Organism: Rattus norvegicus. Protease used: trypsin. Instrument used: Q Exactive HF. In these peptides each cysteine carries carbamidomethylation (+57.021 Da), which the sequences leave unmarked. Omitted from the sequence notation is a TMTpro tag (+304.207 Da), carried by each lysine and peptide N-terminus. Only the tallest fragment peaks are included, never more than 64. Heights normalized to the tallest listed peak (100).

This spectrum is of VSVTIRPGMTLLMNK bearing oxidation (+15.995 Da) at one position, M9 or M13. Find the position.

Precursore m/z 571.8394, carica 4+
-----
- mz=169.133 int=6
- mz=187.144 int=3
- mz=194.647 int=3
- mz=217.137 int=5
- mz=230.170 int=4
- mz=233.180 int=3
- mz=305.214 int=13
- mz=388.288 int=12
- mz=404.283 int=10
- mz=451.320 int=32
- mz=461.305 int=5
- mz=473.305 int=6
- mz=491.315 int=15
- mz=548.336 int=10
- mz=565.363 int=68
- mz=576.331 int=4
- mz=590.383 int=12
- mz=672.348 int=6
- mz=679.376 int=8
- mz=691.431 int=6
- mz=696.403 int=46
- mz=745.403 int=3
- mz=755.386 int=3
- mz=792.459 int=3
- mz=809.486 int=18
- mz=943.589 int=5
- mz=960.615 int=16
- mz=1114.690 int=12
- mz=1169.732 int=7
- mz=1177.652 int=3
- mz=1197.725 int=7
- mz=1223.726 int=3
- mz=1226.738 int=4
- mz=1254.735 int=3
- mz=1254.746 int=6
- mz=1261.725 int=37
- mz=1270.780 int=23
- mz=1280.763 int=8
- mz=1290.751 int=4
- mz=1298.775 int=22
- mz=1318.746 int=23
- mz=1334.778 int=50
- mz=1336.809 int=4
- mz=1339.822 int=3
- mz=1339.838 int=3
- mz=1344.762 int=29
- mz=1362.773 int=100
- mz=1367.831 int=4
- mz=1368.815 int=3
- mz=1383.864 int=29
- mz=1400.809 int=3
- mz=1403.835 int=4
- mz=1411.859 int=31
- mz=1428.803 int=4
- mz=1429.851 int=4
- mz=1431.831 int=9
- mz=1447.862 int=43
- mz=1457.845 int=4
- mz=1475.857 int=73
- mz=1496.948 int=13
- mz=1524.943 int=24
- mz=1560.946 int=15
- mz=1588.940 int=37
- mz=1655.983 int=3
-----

M9 bears the modification, and the peptide is VSVTIRPGM[Oxidation]TLLMNK. The site that agrees with y3+ at 696.403, b10+ at 1362.773 and b11+ at 1475.857 is M9 and not M13.

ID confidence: 0.98
Peaks accounted for: intact tag = 305.214, b1+ = 404.283, y1+ = 451.320, b2-H2O+ = 473.305, b2+ = 491.315, y2-NH3+ = 548.336, y2+ = 565.363, b3+ = 590.383, y3-NH3+ = 679.376, b4+ = 691.431, y3+ = 696.403, y4-NH3+ = 792.459, y4+ = 809.486, b6-NH3+ = 943.589, b6+ = 960.615, b8+ = 1114.690, b9-CH4SO+ = 1197.725, b9+ = 1261.725, b10-CH4SO+ = 1298.775, a10+ = 1334.778, b10-H2O+ = 1344.762, b10+ = 1362.773, b11-CH4SO+ = 1411.859, a11+ = 1447.862, b11-H2O+ = 1457.845, b11+ = 1475.857, b12-CH4SO+ = 1524.943, a12+ = 1560.946, b12+ = 1588.940, b13-CH4SO+ = 1655.983